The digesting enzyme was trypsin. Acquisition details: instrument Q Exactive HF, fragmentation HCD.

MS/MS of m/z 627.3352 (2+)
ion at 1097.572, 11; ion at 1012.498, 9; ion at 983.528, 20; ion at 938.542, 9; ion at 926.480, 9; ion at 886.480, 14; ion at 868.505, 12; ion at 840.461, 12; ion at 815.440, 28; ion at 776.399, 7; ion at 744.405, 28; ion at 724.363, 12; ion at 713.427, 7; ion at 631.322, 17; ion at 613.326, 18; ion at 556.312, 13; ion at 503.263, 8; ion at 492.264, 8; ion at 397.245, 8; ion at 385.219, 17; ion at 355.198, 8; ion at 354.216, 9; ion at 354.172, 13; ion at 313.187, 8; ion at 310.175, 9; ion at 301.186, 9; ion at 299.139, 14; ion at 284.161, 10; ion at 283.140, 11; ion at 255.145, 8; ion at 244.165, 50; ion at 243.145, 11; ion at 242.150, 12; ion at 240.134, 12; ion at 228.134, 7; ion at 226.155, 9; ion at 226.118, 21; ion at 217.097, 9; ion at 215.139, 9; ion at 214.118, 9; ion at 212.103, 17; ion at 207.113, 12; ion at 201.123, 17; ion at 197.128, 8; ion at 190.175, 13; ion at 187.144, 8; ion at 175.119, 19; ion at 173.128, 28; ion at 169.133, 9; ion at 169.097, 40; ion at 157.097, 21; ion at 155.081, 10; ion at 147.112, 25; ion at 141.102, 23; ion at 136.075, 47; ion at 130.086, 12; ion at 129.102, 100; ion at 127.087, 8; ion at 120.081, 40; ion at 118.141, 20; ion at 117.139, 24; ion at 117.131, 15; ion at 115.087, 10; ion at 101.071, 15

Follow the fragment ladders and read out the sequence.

In neutral form, the 2+ precursor at m/z 627.3352 has a mass of 1252.656 Da.

y series from the C-terminal end, starting value H2O + H+ (19.018):
y1 147.112: +128.094 = K
y2 244.165: +97.053 = P
y4 503.263: +259.098 = a gap that fits C + R, or M + Q (order open)
y5 631.322: +128.059 = Q
y6 744.405: +113.083 = L/I
y7 815.440: +71.035 = A
y8 886.480: +71.040 = A
y9 983.528: +97.048 = P
y 1097.572: +114.044 = a mass that would fit N, or G + G
What remains between the final y ion and the whole peptide (MH+)? 156.09 = a gap that fits R, or G + V (order open)

Reading the b ions from the N-terminus, with a proton (1.007) as the start:
b 157.097: +156.090 = a gap that fits R, or G + V (order open)
b 214.118: +57.021 = G

Across the two ladders, b 214.118 to the complement of y 983.528: 57.02 = G

Putting the steps together: (156.090 Da)GGPAALQ(259.098 Da)PK. This is not a full sequence. I and L are not distinguished.

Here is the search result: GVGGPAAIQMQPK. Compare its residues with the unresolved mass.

GV weighs 156.090, for the gap of 156.090.
MQ weighs 259.099, for the gap of 259.098.
Whole peptide: calculated 1252.660 Da, measured 1252.656.

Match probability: 99%
What each peak is:
101.071,immonium Q
129.102,a2
130.086,y1-NH3
147.112,y1
157.097,b2
212.103,GGP internal
214.118,b3
226.118,GPA internal
226.155,y2-H2O
240.134,PAA internal
244.165,y2
283.140,GGPA internal
313.187,AIQ internal
355.198,y3-NH3
492.264,y9^2
503.263,y4
631.322,y5
744.405,y6
815.440,y7
886.480,y8
983.528,y9
1097.572,y11